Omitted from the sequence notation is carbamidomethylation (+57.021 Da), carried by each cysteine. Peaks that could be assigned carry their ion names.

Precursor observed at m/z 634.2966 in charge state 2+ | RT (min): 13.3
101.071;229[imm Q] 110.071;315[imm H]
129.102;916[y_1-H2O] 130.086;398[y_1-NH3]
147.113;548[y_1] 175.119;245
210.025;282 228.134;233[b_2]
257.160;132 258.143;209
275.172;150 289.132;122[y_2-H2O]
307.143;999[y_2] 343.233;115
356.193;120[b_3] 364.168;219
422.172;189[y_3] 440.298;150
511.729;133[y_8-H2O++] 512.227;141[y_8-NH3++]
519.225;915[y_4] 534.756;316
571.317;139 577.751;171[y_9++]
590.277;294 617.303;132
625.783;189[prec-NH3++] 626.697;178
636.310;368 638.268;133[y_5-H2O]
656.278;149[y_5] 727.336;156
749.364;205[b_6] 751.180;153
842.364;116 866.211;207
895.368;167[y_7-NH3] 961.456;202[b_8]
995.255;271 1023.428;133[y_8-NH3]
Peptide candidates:
  LNQQQHPDCK - very strong
PTMs: only the fixed ones; Elemental formula: C51H82N18O18S; Mass error: +0.9 ppm; Matched intensity: 63%; Bond coverage: 8 of 9

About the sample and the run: Sample organism: Homo sapiens. Sample conditions: material: cell line; strain: DOV13. The proteins had been digested by trypsin. The peptide ions were fragmented by HCD.